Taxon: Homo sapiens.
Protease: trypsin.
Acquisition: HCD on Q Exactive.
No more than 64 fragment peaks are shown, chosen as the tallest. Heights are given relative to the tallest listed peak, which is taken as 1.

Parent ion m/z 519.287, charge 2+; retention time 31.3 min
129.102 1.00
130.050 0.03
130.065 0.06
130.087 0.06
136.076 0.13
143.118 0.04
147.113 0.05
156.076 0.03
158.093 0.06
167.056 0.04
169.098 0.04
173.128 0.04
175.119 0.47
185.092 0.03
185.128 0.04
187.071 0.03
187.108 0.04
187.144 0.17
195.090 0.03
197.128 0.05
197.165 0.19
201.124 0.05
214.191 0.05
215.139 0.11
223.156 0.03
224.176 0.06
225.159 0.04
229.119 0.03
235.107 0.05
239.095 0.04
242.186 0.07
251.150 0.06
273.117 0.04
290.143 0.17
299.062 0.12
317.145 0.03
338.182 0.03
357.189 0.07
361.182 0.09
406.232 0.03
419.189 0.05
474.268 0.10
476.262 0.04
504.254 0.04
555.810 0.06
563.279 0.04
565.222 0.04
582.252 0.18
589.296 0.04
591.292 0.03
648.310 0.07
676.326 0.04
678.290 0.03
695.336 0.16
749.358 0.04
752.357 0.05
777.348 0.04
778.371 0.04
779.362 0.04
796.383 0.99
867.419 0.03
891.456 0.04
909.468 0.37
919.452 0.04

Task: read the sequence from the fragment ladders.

The precursor has m/z 519.287 and charge 2+, which gives a neutral mass of 1036.559 Da.

From the C-terminus, the y series, with water plus one proton (19.018) as its origin:
y1 175.119: +156.101 = R
y2 290.143: +115.024 = D
y3 419.189: +129.046 = E
y4 582.252: +163.063 = Y
y5 695.336: +113.084 = L/I
y6 796.383: +101.047 = T
y7 909.468: +113.085 = L/I
From the end of the y ladder to the whole peptide (MH+): 128.10 = K

Peptide matched to the spectrum: KITLYEDR, computed mass 1036.555 Da. These steps cannot tell L from I.

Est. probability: 99%
Interpreted peaks:
  136.08 imm Y
  158.09 y1-17
  175.12 y1
  187.14 internal IT-28
  197.13 internal IT-18
  214.19 a2
  215.14 internal IT
  224.18 b2-18
  225.16 b2-17
  242.19 b2
  273.12 y2-17
  290.14 y2
  419.19 y3
  565.22 y4-17
  582.25 y4
  695.34 y5
  778.37 y6-18
  779.36 y6-17
  796.38 y6
  891.46 y7-18
  909.47 y7